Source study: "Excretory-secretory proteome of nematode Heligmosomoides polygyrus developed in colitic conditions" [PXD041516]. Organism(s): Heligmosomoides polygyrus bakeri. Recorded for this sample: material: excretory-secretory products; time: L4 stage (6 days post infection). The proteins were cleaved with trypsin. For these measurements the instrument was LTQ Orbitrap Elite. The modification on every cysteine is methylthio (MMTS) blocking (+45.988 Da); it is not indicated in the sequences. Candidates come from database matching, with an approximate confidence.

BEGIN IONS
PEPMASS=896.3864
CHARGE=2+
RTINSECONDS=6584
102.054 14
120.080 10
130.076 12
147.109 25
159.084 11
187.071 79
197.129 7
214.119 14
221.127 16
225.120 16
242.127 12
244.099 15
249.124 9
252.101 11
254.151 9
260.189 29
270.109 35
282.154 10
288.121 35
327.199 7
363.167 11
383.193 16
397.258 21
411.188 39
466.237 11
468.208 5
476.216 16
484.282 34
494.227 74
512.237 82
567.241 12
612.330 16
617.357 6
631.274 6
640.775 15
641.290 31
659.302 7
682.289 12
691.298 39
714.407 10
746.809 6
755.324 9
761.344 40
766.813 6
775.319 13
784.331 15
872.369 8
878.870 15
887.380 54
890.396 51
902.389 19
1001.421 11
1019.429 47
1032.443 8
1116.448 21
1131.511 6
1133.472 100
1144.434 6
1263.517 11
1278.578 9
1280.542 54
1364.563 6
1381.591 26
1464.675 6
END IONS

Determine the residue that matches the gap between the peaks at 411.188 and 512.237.
They sit 101.049 apart, and that matches threonine (T) (residue mass 101.048).

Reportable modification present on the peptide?
Yes. To be listed: cyclisation to pyroglutamate on the N-terminus.

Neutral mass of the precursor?
The m/z less the proton mass (1.00728), all multiplied by 2, is 1790.758 Da.

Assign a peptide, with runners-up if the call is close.
[-17.0265]-QLGETFNEECQSHLK [0.99]

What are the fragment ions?
397.258: y3, 761.344: y6, 1019.429: y8, 1133.472: y9, 567.241: y9^2, 1280.542: y10, 640.775: y10^2, 1381.591: y11, 691.298: y11^2, 784.331: y13^2, 411.188: b4, 512.237: b5, 659.302: b6, 902.389: b8, 872.369: y7-18, 1001.421: y8-18, 1116.448: y9-17, 1263.517: y10-17, 1364.563: y11-17, 682.289: y11-18^2, 746.809: y12-18^2, 775.319: y13-18^2, 494.227: b5-18, 641.290: b6-18, 197.129: a2, 254.151: a3, 383.193: a4, 887.380: prec-18^2, 187.071: internal GE, 221.127: internal TF-28, 249.124: internal TF, 270.109: internal GET-18, 288.121: internal GET, 363.167: internal TFN, 102.054: imm. E, 120.080: imm. F

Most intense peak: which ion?
m/z 1133.472 is identified as y9, representing the last 9 residues (NEECQSHLK), charge 1+.